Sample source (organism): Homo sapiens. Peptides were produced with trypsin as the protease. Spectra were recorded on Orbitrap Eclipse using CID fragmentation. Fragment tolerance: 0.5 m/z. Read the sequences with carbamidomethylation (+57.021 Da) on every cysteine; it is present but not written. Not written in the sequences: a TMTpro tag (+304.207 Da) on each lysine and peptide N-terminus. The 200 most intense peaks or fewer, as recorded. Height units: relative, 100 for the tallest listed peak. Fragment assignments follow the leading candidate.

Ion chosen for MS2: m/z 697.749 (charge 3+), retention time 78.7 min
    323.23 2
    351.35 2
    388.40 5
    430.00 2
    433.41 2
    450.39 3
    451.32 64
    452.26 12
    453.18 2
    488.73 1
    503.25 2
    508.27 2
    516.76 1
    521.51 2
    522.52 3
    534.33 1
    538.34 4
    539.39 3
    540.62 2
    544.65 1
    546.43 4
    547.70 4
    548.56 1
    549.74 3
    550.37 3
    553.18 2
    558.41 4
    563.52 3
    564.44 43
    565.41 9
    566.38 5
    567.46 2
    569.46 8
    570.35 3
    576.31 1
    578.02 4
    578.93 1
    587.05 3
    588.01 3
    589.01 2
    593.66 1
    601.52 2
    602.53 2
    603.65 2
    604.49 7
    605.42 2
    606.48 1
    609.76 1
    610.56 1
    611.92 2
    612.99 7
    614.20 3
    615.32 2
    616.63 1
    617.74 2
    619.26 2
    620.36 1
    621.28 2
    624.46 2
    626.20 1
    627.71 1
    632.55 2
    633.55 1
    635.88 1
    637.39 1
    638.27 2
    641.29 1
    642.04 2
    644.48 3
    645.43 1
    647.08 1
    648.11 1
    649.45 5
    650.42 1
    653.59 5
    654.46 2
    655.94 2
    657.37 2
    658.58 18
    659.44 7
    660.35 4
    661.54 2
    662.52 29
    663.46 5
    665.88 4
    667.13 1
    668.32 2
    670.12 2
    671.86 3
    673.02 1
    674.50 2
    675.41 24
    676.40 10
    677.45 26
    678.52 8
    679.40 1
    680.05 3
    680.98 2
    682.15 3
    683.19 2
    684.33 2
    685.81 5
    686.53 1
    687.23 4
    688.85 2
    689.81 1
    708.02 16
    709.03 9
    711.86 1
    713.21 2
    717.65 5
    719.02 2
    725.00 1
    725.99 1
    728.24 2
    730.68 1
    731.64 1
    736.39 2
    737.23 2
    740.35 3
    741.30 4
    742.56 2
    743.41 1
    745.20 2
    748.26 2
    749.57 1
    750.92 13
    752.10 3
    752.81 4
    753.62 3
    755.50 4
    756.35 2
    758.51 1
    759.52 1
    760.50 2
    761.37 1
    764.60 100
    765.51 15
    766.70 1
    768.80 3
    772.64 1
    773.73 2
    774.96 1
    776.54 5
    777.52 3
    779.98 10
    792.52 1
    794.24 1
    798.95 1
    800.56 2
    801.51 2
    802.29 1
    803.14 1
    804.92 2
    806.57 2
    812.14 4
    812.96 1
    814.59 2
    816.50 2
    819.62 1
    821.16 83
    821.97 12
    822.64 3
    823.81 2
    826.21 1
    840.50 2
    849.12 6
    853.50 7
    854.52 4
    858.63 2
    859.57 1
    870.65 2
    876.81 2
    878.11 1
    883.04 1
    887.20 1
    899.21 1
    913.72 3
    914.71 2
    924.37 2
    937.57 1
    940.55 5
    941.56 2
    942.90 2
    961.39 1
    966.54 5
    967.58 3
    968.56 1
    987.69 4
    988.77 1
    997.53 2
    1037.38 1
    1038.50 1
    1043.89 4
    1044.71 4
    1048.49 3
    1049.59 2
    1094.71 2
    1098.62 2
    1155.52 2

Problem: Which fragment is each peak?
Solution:
451.32 → y1 +K
564.44 → y2 +L
677.45 → y3 +I
776.54 → y4 +V
675.41 → b3 +WIA
940.55 → b6 +PPA
997.53 → b7 +G
658.58 → b10++ +TGC
708.02 → b11++ +V
764.60 → b12++ +I
821.16 → b13++ +L
546.43 → y2-H2O
452.26 → y1 iso1
565.41 → y2 iso1
676.40 → b3 iso1
678.52 → y3 iso1
777.52 → y4 iso1
941.56 → b6 iso1

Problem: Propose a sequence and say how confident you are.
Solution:
  WIAPPAGTGCVILK, 0.99

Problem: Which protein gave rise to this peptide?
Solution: Spondin-1 (SPON1, Q9HCB6), residues 147 to 160.